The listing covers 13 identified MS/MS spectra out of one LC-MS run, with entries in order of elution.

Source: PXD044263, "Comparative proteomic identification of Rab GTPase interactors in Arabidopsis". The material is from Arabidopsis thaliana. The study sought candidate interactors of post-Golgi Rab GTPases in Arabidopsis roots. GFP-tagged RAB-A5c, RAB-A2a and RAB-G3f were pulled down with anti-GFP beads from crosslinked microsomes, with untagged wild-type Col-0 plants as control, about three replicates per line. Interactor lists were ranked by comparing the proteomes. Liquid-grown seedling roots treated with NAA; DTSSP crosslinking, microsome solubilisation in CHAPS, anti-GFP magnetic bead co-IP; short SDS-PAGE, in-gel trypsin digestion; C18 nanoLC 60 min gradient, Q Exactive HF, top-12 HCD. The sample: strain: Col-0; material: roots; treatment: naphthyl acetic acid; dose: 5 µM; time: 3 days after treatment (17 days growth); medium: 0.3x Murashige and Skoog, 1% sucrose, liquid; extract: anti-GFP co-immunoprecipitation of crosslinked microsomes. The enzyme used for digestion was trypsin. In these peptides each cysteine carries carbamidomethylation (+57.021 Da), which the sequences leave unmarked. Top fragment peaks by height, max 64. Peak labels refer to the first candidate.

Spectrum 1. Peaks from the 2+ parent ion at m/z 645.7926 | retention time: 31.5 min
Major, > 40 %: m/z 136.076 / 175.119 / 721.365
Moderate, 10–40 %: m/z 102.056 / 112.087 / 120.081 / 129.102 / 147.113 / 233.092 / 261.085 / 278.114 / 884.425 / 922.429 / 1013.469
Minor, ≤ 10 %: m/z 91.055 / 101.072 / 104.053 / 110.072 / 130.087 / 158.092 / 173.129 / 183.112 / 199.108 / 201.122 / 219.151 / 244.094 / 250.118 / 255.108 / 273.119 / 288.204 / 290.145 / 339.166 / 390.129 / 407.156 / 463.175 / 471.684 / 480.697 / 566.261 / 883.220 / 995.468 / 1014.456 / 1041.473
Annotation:
m/z 102.056: E immonium
m/z 104.053: M immonium
m/z 112.087: R-NH3 immonium
m/z 136.076: Y immonium
m/z 158.092: y1-NH3
m/z 175.119: y1
m/z 244.094: int(NE)
m/z 250.118: a2
m/z 261.085: b2-NH3
m/z 278.114: b2
m/z 390.129: b3-NH3
m/z 407.156: b3
m/z 721.365: y6
m/z 884.425: y7
m/z 995.468: y8-H2O
m/z 1013.469: y8
Putative peptide: YNEYGTEMKR (probable)

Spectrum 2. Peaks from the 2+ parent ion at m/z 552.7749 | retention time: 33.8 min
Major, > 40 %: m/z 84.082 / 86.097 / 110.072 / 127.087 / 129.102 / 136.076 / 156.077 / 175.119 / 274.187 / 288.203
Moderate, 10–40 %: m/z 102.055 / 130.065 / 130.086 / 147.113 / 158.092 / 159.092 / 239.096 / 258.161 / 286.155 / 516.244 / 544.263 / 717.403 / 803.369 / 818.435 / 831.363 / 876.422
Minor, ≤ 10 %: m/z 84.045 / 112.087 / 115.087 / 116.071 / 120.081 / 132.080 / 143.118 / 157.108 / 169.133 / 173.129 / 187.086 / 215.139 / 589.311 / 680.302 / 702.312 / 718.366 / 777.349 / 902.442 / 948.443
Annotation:
m/z 84.045: E-H2O immonium
m/z 102.055: E immonium
m/z 112.087: R-NH3 immonium
m/z 157.108: y1-H2O
m/z 158.092: y1-NH3
m/z 159.092: W immonium
m/z 175.119: y1
m/z 274.187: y2
m/z 286.155: y4-H2O^2
m/z 516.244: b4
m/z 544.263: p-NH3^2
m/z 589.311: y4
m/z 702.312: b5
m/z 803.369: a6
m/z 831.363: b6
m/z 948.443: y7
Putative peptide: RTEEWEVR (confident)

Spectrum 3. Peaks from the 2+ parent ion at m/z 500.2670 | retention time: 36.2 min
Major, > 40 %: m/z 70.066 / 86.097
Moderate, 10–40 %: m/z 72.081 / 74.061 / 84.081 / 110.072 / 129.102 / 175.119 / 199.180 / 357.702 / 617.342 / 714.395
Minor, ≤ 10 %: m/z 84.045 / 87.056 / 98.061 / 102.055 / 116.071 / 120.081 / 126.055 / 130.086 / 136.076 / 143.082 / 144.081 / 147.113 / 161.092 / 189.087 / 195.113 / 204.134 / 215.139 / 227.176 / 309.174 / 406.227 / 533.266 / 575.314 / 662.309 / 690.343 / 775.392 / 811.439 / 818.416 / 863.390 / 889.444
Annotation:
m/z 70.066: P immonium
m/z 74.061: a1
m/z 86.097: L/I immonium
m/z 161.092: a2
m/z 175.119: y1
m/z 189.087: b2
m/z 195.113: int(PP)
m/z 309.174: y5^2
m/z 357.702: y6^2
m/z 406.227: y7^2
m/z 617.342: y5
m/z 714.395: y6
Putative peptide: TSPPPTMLR (probable)

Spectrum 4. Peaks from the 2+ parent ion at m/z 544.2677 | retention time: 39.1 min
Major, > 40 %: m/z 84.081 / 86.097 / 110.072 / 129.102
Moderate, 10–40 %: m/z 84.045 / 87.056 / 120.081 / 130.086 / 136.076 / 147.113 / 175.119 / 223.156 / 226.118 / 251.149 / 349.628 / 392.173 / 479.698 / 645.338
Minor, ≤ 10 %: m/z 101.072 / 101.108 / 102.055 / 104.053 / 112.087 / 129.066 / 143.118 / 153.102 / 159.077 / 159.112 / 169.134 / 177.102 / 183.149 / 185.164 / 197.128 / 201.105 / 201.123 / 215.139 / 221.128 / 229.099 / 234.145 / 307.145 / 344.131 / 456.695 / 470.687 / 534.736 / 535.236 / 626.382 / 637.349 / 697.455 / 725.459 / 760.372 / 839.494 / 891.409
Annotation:
m/z 84.045: Q-NH3 immonium
m/z 84.081: K-NH3 immonium
m/z 86.097: L/I immonium
m/z 101.072: Q immonium
m/z 101.108: K immonium
m/z 104.053: M immonium
m/z 129.102: y1-H2O
m/z 130.086: y1-NH3
m/z 147.113: y1
m/z 169.134: a2
m/z 197.128: b2
m/z 307.145: y2
m/z 344.131: int(PMD)
m/z 645.338: y5
m/z 760.372: y6
m/z 891.409: y7
Putative peptide: VPMDPQLCK (confident)

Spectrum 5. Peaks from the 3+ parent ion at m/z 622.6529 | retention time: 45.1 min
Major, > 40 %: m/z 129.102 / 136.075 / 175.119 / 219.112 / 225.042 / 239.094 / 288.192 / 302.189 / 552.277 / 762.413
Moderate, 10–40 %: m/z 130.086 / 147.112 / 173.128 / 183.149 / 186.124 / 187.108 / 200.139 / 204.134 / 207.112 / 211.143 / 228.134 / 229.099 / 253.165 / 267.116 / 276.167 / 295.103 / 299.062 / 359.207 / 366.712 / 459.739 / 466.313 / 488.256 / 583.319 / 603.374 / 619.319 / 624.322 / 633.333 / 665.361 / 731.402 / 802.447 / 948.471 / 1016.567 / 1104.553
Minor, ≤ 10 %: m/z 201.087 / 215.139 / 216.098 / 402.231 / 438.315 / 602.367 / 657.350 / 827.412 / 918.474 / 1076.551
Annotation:
m/z 175.119: y1
m/z 253.165: b2-NH3
m/z 276.167: y2
m/z 302.189: b5^2
m/z 366.712: b6^2
m/z 402.231: b7^2
m/z 438.315: a4
m/z 459.739: b8^2
m/z 466.313: b4
m/z 488.256: b9^2
m/z 552.277: y4
m/z 603.374: b5
m/z 665.361: y5
m/z 762.413: y6
m/z 918.474: b8
m/z 948.471: y8
m/z 1076.551: a10
m/z 1104.553: b10
Putative peptide: IRPVHEADGEPLFETR (confident)

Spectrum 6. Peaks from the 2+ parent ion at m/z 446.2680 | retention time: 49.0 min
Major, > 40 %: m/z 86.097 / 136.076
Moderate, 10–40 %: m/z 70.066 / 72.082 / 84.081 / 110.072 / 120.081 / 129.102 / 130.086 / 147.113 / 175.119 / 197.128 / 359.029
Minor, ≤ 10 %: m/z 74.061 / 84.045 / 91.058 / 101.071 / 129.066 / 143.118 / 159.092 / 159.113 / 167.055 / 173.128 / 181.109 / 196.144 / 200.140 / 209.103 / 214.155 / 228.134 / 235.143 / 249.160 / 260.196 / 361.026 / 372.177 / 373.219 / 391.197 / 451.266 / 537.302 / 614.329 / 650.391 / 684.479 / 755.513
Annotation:
m/z 84.045: Q-NH3 immonium
m/z 84.081: K-NH3 immonium
m/z 86.097: L/I immonium
m/z 101.071: a1
m/z 129.102: y1-H2O
m/z 130.086: y1-NH3
m/z 136.076: Y immonium
m/z 147.113: y1
m/z 214.155: a2
m/z 260.196: y2
m/z 391.197: int(LNY)
m/z 451.266: b4-H2O
m/z 537.302: y4
m/z 614.329: b5-H2O
m/z 650.391: y5
Putative peptide: QILNYIK (confident)

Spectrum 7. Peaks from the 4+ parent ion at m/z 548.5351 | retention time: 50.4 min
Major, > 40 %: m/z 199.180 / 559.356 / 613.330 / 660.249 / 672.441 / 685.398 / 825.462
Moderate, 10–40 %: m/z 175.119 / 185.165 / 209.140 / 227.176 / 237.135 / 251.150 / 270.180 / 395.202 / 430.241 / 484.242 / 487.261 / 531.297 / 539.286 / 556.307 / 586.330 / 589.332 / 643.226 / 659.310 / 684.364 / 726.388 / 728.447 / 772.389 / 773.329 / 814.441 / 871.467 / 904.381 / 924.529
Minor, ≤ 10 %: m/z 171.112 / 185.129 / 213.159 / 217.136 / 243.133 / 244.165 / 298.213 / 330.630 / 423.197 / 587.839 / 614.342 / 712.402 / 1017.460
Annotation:
m/z 330.630: b5^2
m/z 531.297: y10^2
m/z 587.839: y11^2
m/z 589.332: y6
m/z 643.226: b5-NH3
m/z 660.249: b5
m/z 726.388: y7
m/z 773.329: b6
m/z 825.462: y8
m/z 904.381: b7
m/z 924.529: y9
m/z 1017.460: b8
Putative peptide: NCRNDIMLIHVVHGQGSIK (confident)

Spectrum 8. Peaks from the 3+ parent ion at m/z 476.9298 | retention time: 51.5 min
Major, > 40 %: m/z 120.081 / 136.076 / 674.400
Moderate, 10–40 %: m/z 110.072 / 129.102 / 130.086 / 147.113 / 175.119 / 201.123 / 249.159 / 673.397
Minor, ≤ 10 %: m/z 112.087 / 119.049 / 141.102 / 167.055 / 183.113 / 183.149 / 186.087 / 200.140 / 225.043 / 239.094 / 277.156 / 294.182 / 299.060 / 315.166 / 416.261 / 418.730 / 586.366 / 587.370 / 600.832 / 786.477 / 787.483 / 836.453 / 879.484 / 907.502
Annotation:
m/z 110.072: H immonium
m/z 112.087: R-NH3 immonium
m/z 120.081: F immonium
m/z 129.102: y1-H2O
m/z 130.086: y1-NH3
m/z 147.113: y1
m/z 183.113: y3^2
m/z 201.123: a2
m/z 277.156: y2-NH3
m/z 294.182: y2
m/z 600.832: y10^2
m/z 879.484: b7
m/z 907.502: y8
Putative peptide: DIHRPIFANAFK (confident)

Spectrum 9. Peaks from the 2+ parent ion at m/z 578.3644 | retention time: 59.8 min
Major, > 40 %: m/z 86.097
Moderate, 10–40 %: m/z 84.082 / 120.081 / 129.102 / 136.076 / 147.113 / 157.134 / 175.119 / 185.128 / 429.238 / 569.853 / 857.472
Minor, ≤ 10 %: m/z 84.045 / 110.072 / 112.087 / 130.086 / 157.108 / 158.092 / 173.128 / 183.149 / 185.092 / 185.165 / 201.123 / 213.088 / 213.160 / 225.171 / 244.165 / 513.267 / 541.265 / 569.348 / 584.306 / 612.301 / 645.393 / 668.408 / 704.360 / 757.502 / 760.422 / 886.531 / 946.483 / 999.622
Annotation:
m/z 84.045: E-H2O immonium
m/z 86.097: L/I immonium
m/z 112.087: R-NH3 immonium
m/z 157.108: y1-H2O
m/z 158.092: y1-NH3
m/z 175.119: y1
m/z 569.348: b5
m/z 569.853: p-NH3^2
m/z 668.408: b6
m/z 757.502: y7
m/z 886.531: y8
m/z 999.622: y9
Putative peptide: RLEGLVLSIR (confident)

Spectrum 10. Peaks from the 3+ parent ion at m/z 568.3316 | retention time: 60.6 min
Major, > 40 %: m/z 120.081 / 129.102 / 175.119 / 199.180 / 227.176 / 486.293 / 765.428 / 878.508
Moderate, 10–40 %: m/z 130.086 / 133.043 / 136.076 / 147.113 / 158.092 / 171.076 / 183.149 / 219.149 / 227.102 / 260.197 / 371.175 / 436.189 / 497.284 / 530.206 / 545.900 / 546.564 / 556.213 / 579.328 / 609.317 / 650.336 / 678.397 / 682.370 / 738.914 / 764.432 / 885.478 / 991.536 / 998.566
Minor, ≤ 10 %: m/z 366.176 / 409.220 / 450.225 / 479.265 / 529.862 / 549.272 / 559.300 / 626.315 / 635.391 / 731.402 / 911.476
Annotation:
m/z 129.102: y1-H2O
m/z 130.086: y1-NH3
m/z 147.113: y1
m/z 199.180: a2
m/z 227.176: b2
m/z 260.197: y2
m/z 366.176: int(LDH)
m/z 479.265: int(ILDH)
m/z 486.293: y4
m/z 682.370: y11^2
m/z 738.914: y12^2
m/z 885.478: y7
m/z 998.566: y8
Putative peptide: LLILDHIQRDPELK (confident)

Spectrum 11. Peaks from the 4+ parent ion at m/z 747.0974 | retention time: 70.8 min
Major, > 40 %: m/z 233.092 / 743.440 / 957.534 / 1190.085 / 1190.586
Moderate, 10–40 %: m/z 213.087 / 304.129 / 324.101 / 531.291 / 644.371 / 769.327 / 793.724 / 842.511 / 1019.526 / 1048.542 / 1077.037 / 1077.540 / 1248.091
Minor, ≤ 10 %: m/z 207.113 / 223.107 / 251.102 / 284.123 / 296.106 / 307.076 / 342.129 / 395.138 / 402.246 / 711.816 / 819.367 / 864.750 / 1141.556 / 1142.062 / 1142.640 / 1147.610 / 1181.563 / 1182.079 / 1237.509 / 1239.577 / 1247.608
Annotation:
m/z 213.087: int(PD)
m/z 284.123: int(APD)
m/z 296.106: a2
m/z 324.101: b2
m/z 342.129: int(DPE)
m/z 395.138: b3
m/z 402.246: y3
m/z 531.291: y4
m/z 644.371: y5
m/z 743.440: y6
m/z 793.724: y20^3
m/z 842.511: y7
m/z 957.534: y8
m/z 1019.526: y17^2
m/z 1077.037: y18^2
m/z 1077.540: y18^2 iso1
m/z 1141.556: y19^2
m/z 1142.640: y10
m/z 1181.563: y20-NH3^2
m/z 1190.085: y20^2
m/z 1190.586: y20^2 iso1
m/z 1247.608: y21^2
Putative peptide: YCAPDPEDNFREGYEGKDVVLENLR (confident)

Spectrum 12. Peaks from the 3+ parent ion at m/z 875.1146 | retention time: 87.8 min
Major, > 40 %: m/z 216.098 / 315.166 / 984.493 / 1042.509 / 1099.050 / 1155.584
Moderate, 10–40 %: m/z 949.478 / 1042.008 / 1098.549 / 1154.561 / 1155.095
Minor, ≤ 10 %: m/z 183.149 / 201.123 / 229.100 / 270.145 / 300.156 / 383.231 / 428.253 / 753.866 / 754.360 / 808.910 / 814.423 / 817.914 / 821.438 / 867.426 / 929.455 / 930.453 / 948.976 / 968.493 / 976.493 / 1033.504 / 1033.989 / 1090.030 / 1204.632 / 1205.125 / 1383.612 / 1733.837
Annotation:
m/z 216.098: b2
m/z 300.156: int(IDA)
m/z 315.166: b3
m/z 428.253: b4
m/z 817.914: y14-H2O^2
m/z 821.438: y7
m/z 948.976: y16^2
m/z 968.493: y8
m/z 984.493: y17^2
m/z 1033.504: y18-NH3^2
m/z 1042.008: y18^2
m/z 1042.509: y18^2 iso1
m/z 1090.030: y19-NH3^2
m/z 1098.549: y19^2
m/z 1099.050: y19^2 iso1
m/z 1154.561: y10
m/z 1155.095: y20^2
m/z 1204.632: y21^2
m/z 1205.125: y21^2 iso1
m/z 1383.612: y12
Putative peptide: TNVLIDAFPIRNDGEFGTINNFR (confident)

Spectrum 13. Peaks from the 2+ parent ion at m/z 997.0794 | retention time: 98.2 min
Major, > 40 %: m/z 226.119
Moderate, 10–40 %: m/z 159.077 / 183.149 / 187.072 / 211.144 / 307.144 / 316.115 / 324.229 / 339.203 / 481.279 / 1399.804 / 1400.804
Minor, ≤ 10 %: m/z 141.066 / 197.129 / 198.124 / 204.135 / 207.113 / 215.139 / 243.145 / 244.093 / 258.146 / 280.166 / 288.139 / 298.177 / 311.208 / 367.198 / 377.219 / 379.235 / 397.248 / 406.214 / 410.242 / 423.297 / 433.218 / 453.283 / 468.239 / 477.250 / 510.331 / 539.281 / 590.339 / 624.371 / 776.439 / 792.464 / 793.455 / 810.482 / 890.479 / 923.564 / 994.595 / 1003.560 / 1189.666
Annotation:
m/z 307.144: y2
m/z 406.214: y3
m/z 453.283: a5
m/z 477.250: y4
m/z 481.279: b5
m/z 590.339: y5
m/z 776.439: y7
m/z 890.479: y8
m/z 1003.560: y9
m/z 1189.666: y11
m/z 1399.804: y13
m/z 1400.804: y13 iso1
Putative peptide: AAIPQIPLSVLNSVIAVCK (confident)